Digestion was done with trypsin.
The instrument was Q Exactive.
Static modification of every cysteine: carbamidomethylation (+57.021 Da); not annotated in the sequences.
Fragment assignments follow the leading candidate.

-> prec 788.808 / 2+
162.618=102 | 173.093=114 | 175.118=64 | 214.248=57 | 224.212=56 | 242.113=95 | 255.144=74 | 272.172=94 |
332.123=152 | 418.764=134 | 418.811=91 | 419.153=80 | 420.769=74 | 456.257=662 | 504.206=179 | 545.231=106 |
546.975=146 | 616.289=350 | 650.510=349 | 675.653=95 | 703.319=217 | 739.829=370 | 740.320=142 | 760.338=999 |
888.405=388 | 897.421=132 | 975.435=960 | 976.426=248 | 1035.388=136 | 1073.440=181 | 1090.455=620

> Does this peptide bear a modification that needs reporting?
Yes - phosphorylation on S3.

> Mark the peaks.
173.093: b(2); 175.118: y(1); 242.113: b(3)-98; 255.144: y(2)-17; 272.172: y(2); 456.257: y(4); 504.206: b(5)-98; 616.289: y(5); 703.319: y(6); 739.829: p-98^2+; 760.338: y(7); 888.405: y(8); 975.435: y(9); 1073.440: y(10)-17; 1090.455: y(10)

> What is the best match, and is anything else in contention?
TAS(+79.97)FDSQGSCPSPR (confidence 0.90) or T(+79.97)ASFDSQGSCPSPR (confidence 0.10)